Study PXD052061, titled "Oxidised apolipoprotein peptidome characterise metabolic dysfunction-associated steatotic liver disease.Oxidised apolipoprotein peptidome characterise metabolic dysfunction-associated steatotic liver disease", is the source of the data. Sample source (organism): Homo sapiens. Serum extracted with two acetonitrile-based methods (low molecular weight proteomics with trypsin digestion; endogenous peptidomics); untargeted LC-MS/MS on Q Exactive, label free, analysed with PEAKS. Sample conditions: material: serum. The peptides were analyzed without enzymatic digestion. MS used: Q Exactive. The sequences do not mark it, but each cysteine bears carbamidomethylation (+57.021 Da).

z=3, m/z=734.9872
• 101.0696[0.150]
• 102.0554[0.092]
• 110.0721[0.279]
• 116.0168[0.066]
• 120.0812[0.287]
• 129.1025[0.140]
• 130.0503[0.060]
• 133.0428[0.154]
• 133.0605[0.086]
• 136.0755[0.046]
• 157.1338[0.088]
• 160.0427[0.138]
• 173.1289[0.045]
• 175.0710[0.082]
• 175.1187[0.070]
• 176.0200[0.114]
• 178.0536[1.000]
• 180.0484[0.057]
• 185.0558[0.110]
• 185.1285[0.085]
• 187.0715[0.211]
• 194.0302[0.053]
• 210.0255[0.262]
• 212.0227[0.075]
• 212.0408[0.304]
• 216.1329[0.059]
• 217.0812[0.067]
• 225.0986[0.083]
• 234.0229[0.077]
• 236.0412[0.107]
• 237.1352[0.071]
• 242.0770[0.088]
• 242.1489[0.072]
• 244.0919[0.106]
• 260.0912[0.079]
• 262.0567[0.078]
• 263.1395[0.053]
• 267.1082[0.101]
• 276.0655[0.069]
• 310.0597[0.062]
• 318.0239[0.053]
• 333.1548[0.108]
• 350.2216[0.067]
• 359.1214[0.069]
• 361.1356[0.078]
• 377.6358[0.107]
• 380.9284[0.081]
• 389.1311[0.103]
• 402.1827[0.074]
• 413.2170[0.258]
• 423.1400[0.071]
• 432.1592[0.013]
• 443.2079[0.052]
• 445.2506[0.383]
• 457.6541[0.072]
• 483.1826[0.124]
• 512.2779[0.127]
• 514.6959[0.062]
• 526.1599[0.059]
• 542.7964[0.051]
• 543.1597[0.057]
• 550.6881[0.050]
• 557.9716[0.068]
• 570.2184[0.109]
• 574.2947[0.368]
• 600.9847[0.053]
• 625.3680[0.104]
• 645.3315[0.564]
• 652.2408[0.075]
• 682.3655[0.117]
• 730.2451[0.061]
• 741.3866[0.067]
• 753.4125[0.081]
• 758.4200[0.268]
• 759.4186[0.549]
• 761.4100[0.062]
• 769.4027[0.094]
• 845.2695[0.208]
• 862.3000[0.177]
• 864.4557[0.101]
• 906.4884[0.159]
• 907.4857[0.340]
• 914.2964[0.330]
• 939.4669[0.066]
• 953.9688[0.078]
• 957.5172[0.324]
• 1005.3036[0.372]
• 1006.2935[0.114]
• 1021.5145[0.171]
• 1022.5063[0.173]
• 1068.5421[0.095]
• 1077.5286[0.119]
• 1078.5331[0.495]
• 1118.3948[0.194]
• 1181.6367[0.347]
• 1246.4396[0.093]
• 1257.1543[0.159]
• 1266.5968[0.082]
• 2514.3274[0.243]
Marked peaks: 101.0696 -> imm Q, 102.0554 -> imm E, 110.0721 -> imm H, 120.0812 -> imm F, 133.0428 -> imm C(cam), 267.1082 -> b2, 333.1548 -> int(QGF), 350.2216 -> int(IVH), 402.1827 -> int(CLQ), 413.2170 -> y4, 423.1400 -> b7^2, 483.1826 -> b4, 512.2779 -> y5, 550.6881 -> b9-18^2, 570.2184 -> b5, 625.3680 -> y6, 652.2408 -> b11^2, 730.2451 -> b6, 753.4125 -> y7, 845.2695 -> b7, 957.5172 -> y9, 1005.3036 -> b8, 1068.5421 -> y10-17, 1118.3948 -> b9, 1181.6367 -> y11-17, 1246.4396 -> b10
Ranking:
* HESESCDCLQGFQIVHSLG (confidence 99%)
Modified residues: only the fixed ones
Matched intensity: 28%
Backbone bonds with an ion: 13 of 18
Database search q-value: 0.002
Observed mass: 2201.940 Da